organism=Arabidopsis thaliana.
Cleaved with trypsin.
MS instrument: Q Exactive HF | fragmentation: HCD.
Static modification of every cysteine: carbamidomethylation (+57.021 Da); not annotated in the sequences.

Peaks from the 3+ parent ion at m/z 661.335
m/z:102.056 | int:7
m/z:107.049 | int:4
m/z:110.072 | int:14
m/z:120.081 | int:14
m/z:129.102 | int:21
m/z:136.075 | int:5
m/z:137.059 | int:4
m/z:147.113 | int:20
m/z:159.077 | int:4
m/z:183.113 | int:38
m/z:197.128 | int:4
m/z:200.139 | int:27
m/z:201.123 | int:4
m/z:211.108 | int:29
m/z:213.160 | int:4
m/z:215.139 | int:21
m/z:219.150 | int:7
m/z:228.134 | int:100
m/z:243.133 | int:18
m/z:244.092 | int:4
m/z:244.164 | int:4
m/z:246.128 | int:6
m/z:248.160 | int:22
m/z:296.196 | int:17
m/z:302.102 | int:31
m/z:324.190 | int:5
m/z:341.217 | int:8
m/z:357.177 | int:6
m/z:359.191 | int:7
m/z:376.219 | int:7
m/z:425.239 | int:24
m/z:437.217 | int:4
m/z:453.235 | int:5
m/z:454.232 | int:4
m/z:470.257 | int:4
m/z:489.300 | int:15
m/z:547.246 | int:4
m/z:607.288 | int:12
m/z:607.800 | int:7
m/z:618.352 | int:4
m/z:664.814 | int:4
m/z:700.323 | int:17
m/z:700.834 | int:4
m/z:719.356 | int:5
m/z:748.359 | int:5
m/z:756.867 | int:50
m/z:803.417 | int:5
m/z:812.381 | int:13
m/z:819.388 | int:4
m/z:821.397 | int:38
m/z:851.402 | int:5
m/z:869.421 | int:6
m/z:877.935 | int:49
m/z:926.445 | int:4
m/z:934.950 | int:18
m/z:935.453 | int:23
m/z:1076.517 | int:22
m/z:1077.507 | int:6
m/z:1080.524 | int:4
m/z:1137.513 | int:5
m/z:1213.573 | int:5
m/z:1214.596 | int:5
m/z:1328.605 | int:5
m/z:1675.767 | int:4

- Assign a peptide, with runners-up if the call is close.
  LNLELAN[Deamidated]HGSEANELQTK 99%

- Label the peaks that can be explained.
  - 147.113: y1
- 248.160: y2
- 376.219: y3
- 489.300: y4
- 618.352: y5
- 803.417: y7
- 1076.517: y10
- 1213.573: y11
- 607.288: y11++
- 1328.605: y12
- 664.814: y12++
- 700.323: y13++
- 756.867: y14++
- 821.397: y15++
- 877.935: y16++
- 934.950: y17++
- 228.134: b2
- 341.217: b3
- 470.257: b4
- 129.102: y1-H2O
- 359.191: y3-NH3
- 748.359: y14-NH3++
- 812.381: y15-H2O++
- 869.421: y16-NH3++
- 926.445: y17-NH3++
- 211.108: b2-NH3
- 324.190: b3-NH3
- 453.235: b4-NH3
- 200.139: a2
- 215.139: int LE-CO
- 243.133: int LE
- 244.092: int NE
- 357.177: int NLE
- 437.217: int LAN[Deamidated]H
- 102.056: Imm-E
- 110.072: Imm-H
- 935.453: y17++ iso1

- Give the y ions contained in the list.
  y1, y2, y3, y4, y5, y7, y10, y11, y12, y13, y14, y15, y16 and y17.

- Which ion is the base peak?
  It is b2 at m/z 228.134: the first 2 residues (LN), charge 1+.

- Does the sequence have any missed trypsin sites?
  Missed cleavages: none.

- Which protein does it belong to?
  WIT1/2 N-terminal helical bundle domain-containing protein (AXX17_At2g28560, A0A178VW20), residues 1014 to 1031 (not unique: other genes encoding it, 4).